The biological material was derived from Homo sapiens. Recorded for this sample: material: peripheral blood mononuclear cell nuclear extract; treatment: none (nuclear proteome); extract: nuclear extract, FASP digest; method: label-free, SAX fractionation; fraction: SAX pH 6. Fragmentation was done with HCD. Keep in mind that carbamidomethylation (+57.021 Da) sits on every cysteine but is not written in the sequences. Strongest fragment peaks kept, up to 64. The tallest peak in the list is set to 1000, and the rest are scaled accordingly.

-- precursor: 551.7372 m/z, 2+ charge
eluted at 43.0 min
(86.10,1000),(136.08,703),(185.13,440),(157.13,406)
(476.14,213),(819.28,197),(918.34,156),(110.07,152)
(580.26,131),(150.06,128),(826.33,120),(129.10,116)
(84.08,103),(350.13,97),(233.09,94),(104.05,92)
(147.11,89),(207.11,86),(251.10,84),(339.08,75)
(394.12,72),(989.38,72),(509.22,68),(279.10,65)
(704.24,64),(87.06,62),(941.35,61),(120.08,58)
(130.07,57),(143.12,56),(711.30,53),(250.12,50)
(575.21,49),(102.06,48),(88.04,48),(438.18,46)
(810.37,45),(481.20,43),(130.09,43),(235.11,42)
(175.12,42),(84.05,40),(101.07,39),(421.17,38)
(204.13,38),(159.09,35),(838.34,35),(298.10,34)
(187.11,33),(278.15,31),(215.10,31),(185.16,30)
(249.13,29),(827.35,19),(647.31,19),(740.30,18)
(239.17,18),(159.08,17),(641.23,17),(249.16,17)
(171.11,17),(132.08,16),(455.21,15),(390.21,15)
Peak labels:
y2	339.08
y3	476.14
y4	575.21
y5	704.24
y6	819.28
y7	918.34
y8	989.38
b2	185.13
a2	157.13
internal-AV-CO	143.12
internal-AV	171.11
internal-VD-CO	187.11
internal-VD	215.10
internal-HC	298.10
internal-DEVH	481.20
immonium E-H2O	84.05
immonium L/I	86.10
immonium D	88.04
immonium E	102.06
immonium H	110.07
Sequence: IAVDEVHCC - very high, 99%
Modified residues: only the fixed ones
Formula: C44H71N13O16S2
Error: +1.4 ppm
Share of listed intensity explained: 51%
Protein: ATP-dependent DNA helicase Q1 (RECQL, P46063)
Residues: 216-224
Precursor neutral mass: 1101.460 Da